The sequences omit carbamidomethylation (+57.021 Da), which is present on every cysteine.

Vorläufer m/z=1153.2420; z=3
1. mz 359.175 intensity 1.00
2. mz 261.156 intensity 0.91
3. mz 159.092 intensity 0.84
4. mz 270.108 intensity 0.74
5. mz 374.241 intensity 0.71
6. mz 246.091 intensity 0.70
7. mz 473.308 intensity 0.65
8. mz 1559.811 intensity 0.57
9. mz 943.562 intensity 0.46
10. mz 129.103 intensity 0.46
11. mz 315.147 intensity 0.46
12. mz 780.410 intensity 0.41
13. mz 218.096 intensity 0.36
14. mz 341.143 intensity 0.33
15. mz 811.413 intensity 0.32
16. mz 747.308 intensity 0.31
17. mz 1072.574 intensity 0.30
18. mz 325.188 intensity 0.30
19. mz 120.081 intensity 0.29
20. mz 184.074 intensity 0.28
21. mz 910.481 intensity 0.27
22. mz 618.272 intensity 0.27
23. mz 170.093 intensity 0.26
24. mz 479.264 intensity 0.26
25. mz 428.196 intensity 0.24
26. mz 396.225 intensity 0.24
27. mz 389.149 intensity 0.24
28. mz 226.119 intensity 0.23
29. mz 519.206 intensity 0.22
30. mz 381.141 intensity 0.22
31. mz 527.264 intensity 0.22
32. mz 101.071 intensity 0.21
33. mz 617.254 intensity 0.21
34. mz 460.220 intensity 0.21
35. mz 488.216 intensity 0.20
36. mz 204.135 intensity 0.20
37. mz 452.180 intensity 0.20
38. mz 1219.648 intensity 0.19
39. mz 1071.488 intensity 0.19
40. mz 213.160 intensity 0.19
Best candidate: NMLCVEPGAVATWQVLEPGDAFEGAQTIVLGGK
Match confidence: very likely, 90%
Modifications: only the fixed ones
Molecular formula: C153H241N39O48S2
Theoretical neutral mass: 3456.7058 Da
Intensity explained: 80%
Cleavages seen: 12 of 32
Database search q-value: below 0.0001
Source protein: Glucose-6-phosphate 1-epimerase (NCU02786, V5IRA9)
Position in protein: 312-344
Fragment assignments:
y2: 204.14
y3: 261.16
y4: 374.24
y5: 473.31
y10: 943.56
y16: 1559.81
y16^2: 780.41
b2: 246.09
b3: 359.18
b4: 519.21
b5: 618.27
b6: 747.31
b10: 1071.49
y1-H2O: 129.10
a2: 218.10
int(VL): 213.16
int(PGA): 226.12
int(PGD): 270.11
int(WQ): 315.15
int(PGAV): 325.19
int(PGDA): 341.14
int(CVE): 389.15
int(PGAVA): 396.23
int(PGDAF): 488.22
int(PGDAFE): 617.25
Q immonium: 101.07
F immonium: 120.08
W immonium: 159.09

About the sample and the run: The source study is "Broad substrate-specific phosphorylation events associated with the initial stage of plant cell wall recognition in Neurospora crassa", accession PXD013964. Sample species: Neurospora crassa. Sample details: strain: FGSC 2489; genotype: wild type; medium: Vogel's salts, pre-grown on 2% sucrose; treatment: D-xylose; dose: 2 mM; time: 2 minute. The enzyme used for digestion was trypsin. Instrument = Q Exactive.